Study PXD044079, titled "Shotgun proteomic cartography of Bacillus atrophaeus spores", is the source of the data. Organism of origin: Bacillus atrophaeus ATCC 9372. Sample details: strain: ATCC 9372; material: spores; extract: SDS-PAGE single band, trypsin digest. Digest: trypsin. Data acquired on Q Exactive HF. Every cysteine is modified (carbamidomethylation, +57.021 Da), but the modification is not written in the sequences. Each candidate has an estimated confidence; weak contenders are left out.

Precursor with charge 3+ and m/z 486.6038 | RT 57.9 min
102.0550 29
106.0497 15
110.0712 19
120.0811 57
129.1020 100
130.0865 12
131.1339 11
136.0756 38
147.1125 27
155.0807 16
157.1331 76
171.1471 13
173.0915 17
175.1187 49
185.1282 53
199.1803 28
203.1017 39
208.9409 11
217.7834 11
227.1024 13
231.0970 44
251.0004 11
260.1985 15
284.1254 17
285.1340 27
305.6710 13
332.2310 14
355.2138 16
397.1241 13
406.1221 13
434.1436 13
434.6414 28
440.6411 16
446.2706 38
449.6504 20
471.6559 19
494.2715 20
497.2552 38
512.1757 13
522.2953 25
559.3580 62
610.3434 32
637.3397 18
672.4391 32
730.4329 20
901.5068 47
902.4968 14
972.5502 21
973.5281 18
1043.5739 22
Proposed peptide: LATEAANDILNGKK (0.99)
Modifications: none
Chemical formula: C62H108N18O22
Calculated mass: 1456.7886 Da
Matched intensity: 43%
Source protein: Ribose ABC transporter ribose-binding lipoprotein (BATR1942_15885, A0ABM5M1U8)
Organism: Bacillus atrophaeus
Measured neutral mass: 1456.790 Da
Stretches of unproven order: L1-A2, T3-E4, N7-D8, G12-K13
Peak identities: imm(E) 102.0550, y1-H2O+ 129.1020, y1-NH3+ 130.0865, y1+ 147.1125, a2+ 157.1331, b2+ 185.1282, y3+ 332.2310, y4+ 446.2706, y10++ 522.2953, y5+ 559.3580, y12++ 637.3397, y6+ 672.4391, y8+ 901.5068, y9+ 972.5502, y10+ 1043.5739